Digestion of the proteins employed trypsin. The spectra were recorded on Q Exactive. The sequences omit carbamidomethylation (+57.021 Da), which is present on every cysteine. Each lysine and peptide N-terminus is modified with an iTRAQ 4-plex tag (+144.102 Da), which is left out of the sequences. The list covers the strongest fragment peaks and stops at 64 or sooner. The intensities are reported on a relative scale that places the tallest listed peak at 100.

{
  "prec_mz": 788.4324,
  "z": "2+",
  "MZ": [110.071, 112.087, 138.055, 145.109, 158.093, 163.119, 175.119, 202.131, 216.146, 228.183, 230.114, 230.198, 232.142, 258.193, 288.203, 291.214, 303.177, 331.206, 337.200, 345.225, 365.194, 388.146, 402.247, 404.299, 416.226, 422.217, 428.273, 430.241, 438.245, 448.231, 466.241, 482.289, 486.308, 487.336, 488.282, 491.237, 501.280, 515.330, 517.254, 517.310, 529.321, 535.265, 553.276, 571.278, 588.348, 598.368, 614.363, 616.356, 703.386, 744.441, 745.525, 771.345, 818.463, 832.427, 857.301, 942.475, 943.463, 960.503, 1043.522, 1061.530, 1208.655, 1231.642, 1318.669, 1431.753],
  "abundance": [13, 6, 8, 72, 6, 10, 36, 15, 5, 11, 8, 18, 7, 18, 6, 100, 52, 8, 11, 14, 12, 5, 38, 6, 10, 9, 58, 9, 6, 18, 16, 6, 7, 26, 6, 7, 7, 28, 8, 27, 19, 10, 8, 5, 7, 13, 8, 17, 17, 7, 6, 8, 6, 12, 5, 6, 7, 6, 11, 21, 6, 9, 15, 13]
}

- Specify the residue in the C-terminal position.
  Lysine, i.e. K.

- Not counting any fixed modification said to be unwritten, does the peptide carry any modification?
  None to report.

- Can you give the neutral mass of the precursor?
  1574.850 Da = 2 × (m/z − 1.00728).

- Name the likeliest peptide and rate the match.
  - ISGLTQESSTHK [high]

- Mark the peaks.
  immonium H: 110.071
tag ion: 145.109
internal-TQ: 230.114
a1: 230.198
b1: 258.193
y1: 291.214
b2: 345.225
b3: 402.247
y2: 428.273
a4: 487.336
b4: 515.330
y3: 529.321
b5-H2O: 598.368
y4: 616.356
y5: 703.386
b6: 744.441
y6: 832.427
y7-H2O: 942.475
y7-NH3: 943.463
b8: 960.503
y8-H2O: 1043.522
y8: 1061.530
y10: 1231.642
y11: 1318.669

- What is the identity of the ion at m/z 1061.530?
  The peak at m/z 1061.530 is assigned to y8, which represents the last 8 residues (TQESSTHK), charge 1+.

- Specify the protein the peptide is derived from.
  SPEM family member 3 (Spem3, A0A1B0GT45), residues 921 to 932.

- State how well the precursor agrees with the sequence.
  The error is -0.3 ppm, given a calculated m/z of 788.4327.